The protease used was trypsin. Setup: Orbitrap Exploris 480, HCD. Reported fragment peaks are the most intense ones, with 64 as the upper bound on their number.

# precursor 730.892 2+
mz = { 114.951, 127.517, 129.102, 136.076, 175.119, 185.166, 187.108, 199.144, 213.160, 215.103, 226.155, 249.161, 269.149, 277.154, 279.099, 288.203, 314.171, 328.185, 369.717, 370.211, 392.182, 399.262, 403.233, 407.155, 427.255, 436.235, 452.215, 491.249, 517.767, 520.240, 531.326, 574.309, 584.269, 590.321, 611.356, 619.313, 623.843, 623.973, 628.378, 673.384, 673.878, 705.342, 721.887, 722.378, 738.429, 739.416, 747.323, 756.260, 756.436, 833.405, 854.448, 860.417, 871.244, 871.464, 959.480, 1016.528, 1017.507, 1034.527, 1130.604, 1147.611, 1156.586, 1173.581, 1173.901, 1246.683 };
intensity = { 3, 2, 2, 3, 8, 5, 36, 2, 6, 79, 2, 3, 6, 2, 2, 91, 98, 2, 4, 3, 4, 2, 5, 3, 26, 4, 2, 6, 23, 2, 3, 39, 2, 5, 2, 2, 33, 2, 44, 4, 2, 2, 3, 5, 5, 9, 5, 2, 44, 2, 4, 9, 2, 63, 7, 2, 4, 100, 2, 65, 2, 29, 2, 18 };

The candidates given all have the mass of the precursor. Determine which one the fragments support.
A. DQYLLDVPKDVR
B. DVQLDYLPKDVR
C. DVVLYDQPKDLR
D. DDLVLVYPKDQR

C, DVVLYDQPKDLR. Count the b and y ions that match: 4 for A, 5 for B, 22 for C and 2 for D.

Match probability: 99%
Interpreted peaks: y1 = 175.119, y2 = 288.203, y3 = 403.233, y4 = 531.326, y5 = 628.378, y6 = 756.436, y7 = 871.464, y7 2+ = 436.235, y8 = 1034.527, y8 2+ = 517.767, y9 = 1147.611, y9 2+ = 574.309, y10 = 1246.683, y10 2+ = 623.843, y11 2+ = 673.384, b2 = 215.103, b3 = 314.171, b4 = 427.255, b5 = 590.321, b6 = 705.342, b7 = 833.405, b10 = 1173.581, y5-NH3 = 611.356, y6-H2O = 738.429, y6-NH3 = 739.416, y6-H2O 2+ = 369.717, y6-NH3 2+ = 370.211, y8-NH3 = 1017.507, a2 = 187.108, a4 = 399.262, prec-H2O 2+ = 721.887, prec-NH3 2+ = 722.378, int. VL-CO = 185.166, int. VV = 199.144, int. VL = 213.160, int. PK = 226.155, int. LY-CO = 249.161, int. LY = 277.154, int. YD = 279.099, int. LYD = 392.182, int. YDQ = 407.155, int. VLYD = 491.249, int. LYDQ = 520.240, imm(Y) = 136.076